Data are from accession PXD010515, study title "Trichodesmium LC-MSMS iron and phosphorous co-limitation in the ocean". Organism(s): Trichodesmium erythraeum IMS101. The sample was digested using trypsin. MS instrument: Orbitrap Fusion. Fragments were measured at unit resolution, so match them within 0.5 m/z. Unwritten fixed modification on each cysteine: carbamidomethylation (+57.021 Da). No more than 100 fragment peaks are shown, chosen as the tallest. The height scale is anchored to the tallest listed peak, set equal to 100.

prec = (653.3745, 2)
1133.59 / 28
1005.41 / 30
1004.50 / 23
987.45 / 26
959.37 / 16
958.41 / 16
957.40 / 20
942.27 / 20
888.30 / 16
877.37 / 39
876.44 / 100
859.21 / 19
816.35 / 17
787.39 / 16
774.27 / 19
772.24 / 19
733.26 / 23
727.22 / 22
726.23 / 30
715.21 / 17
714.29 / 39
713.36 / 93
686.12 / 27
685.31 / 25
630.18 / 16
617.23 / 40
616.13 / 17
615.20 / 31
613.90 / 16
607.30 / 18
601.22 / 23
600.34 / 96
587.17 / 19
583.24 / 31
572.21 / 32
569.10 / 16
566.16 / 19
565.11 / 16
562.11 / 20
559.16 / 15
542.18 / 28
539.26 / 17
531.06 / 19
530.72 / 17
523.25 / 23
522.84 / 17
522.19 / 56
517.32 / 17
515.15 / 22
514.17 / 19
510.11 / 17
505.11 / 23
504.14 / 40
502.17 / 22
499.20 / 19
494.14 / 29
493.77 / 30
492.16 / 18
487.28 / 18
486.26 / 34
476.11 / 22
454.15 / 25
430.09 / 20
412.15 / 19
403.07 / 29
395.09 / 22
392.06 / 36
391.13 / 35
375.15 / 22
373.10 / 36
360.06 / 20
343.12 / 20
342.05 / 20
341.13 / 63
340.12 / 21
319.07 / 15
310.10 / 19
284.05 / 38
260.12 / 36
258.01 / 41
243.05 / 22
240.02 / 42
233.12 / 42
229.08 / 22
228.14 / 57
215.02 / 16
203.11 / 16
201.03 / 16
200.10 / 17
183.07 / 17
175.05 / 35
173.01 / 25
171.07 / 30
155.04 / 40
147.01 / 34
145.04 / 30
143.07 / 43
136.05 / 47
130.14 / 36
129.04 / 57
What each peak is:
y1 147.01
y2 260.12
y3 373.10
y4 486.26
y5 600.34
y6 713.36
y7 876.44
y8 1004.50
y9 1133.59
b2 173.01
b4 430.09
y1-H2O 129.04
y2-NH3 243.05
y8-NH3 987.45
b2-H2O 155.04
b3-H2O 284.05
b4-H2O 412.15
a2 145.04
imm(Y) 136.05
y5 iso1 601.22
y6 iso1 714.29
y7 iso1 877.37
First choice: ATEQYINLLLK
Chance of being right: 0.99
Also possible: n/a
PTMs: none
Elemental formula: C60H100N14O18
Theoretical neutral mass: 1304.7340 Da
Precursor mass error: +0.3 ppm
Backbone bonds with an ion: 9 of 10
Source protein: Uncharacterized protein (Tery_4975, Q10V35)
Organism: Trichodesmium erythraeum
Measured neutral mass: 1304.734 Da
Residues whose order the peaks leave open: A1-T2